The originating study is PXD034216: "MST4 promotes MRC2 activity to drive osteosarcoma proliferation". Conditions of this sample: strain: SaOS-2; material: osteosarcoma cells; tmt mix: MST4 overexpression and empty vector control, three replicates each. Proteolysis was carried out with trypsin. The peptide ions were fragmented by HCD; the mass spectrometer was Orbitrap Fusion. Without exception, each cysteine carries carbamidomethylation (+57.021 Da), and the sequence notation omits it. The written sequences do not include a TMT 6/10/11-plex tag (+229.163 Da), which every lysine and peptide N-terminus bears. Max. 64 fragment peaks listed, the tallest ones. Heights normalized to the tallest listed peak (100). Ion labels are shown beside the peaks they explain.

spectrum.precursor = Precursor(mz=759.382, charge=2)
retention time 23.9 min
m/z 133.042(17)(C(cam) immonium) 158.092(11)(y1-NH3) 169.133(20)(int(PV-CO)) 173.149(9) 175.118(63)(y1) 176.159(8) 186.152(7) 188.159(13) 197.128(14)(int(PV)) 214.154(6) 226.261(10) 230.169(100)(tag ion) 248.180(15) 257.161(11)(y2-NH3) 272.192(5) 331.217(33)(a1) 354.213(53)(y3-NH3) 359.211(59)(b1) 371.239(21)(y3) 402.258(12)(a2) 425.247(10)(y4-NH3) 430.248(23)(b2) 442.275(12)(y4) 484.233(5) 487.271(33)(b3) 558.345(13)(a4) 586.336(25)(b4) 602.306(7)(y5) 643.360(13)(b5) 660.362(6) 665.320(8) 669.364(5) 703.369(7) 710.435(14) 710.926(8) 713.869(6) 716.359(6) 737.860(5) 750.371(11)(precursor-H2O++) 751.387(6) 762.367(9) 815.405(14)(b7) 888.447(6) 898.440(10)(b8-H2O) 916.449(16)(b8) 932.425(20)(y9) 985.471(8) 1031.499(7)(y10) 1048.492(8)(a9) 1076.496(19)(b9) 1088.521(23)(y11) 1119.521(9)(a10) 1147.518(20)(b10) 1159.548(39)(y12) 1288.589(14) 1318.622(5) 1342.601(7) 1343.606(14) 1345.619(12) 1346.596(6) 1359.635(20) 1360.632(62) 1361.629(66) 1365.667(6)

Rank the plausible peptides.
1. EAGVGN[Deamidated]GTCAPVR, 85%

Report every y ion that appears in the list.
y1, y3, y4, y5, y9, y10, y11 and y12.

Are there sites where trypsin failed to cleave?
No missed sites.

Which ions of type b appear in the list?
b1, b2, b3, b4, b5, b7, b8, b9 and b10.